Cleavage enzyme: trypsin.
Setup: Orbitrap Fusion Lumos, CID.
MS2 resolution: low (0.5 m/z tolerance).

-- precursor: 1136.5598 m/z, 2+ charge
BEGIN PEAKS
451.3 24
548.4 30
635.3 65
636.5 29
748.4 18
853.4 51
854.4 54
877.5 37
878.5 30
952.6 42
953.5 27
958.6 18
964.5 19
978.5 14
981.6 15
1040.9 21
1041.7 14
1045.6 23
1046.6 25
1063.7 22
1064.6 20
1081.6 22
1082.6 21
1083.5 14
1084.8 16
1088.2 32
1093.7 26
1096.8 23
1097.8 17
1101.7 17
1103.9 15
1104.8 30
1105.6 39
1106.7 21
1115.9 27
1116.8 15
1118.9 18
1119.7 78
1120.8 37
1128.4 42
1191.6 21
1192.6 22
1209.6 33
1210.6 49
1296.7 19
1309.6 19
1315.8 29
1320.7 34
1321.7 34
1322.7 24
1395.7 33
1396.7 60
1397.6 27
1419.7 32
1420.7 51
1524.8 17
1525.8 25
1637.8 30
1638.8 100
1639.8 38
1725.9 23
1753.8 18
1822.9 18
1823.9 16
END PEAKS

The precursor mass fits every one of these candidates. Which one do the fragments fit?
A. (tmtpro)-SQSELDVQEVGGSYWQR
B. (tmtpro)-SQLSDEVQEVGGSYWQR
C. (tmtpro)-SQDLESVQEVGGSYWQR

Selected: C, (tmtpro)-SQDLESVQEVGGSYWQR. Looking at matched b and y ions, we get 9 for A, 10 for B and 15 for C.

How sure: very strong
Labelled peaks:
635.3 b3
636.5 b3 13C
748.4 b4
853.4 y7
877.5 b5
952.6 y8
953.5 y8 13C
964.5 b6
1045.6 b7-H2O
1046.6 b7-NH3
1063.7 b7
1081.6 y9
1191.6 b8 or y10-H2O
1192.6 y10-NH3
1209.6 y10
1320.7 b9
1321.7 b9 13C
1395.7 y12
1419.7 b10
1524.8 y13
1637.8 y14